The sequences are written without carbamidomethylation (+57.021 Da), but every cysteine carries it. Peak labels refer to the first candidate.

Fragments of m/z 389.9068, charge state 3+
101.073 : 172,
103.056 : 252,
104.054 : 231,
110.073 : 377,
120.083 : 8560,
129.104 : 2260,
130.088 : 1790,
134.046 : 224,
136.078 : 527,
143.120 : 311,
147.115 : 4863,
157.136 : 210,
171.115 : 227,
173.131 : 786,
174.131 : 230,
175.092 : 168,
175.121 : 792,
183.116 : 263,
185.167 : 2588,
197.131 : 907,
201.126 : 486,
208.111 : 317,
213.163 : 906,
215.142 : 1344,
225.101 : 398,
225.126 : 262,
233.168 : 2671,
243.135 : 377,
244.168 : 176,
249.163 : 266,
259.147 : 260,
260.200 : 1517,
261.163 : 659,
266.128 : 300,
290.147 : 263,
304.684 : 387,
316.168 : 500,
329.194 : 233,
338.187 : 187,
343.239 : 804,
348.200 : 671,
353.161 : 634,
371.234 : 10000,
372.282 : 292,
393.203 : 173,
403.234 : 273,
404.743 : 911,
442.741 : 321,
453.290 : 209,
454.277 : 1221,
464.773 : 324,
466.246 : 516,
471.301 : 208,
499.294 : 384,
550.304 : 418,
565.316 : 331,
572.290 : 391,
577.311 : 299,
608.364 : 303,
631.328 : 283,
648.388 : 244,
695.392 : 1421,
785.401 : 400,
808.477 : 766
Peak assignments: 147.115 is y1 +K, 343.239 is y3 +PV, 471.301 is y4 +Q, 608.364 is y5 +H, 304.684 is y5 2+, 695.392 is y6 +S, 348.200 is y6 2+, 808.477 is y7 +L, 404.743 is y7 2+, 454.277 is y8 2+ +V, 261.163 is b2 +FL, 129.104 is y1-H2O, 130.088 is y1-NH3, 453.290 is y4-H2O, 233.168 is a2, 173.131 is int(LS-CO), 183.116 is int(LS-H2O), 185.167 is int(LV-CO), 197.131 is int(PV), 201.126 is int(LS), 213.163 is int(LV), 225.101 is int(SH), 266.128 is int(HQ), 338.187 is int(LSH), 353.161 is int(SHQ), 466.246 is int(LSHQ), 101.073 is immonium Q, 110.073 is immonium H, 120.083 is immonium F
Plausible peptides:
#1 FLVLSHQPVK, probability 99%
Formula: C56H90N14O13
Error: +14.9 ppm
Matched intensity: 61%
Cleavages seen: 7 of 9
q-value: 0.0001
From protein: Prephenate dehydratase (pheA, A0AAW9K2I3)
Species: Carnobacterium maltaromaticum
Observed mass: 1166.699 Da

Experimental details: Sample details: material: bacterial cells; medium: meat simulation medium; time: exponential growth phase. Proteins were digested with trypsin. Instrument used: Q Exactive HF-X. Fragmentation used: HCD.